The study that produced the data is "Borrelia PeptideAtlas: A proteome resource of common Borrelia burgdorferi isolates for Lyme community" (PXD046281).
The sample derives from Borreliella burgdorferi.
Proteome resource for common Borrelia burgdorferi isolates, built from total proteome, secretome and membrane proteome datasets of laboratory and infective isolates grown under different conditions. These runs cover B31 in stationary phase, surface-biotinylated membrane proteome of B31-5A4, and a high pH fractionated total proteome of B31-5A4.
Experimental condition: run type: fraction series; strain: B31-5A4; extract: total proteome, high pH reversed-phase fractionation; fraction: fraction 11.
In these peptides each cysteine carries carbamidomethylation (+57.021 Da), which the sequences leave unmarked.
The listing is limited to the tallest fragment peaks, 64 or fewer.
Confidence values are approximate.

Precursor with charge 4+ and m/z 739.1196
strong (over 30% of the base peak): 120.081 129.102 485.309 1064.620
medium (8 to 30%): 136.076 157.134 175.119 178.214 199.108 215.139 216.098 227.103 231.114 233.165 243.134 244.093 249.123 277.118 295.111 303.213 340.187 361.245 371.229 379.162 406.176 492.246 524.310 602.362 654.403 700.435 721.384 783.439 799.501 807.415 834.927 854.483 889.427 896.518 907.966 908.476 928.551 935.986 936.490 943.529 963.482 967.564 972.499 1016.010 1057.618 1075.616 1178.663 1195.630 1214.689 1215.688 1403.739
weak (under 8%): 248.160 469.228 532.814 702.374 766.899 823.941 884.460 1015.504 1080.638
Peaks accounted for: nothing assigned
Plausible peptides: no reliable match
Observed mass: 2952.449 Da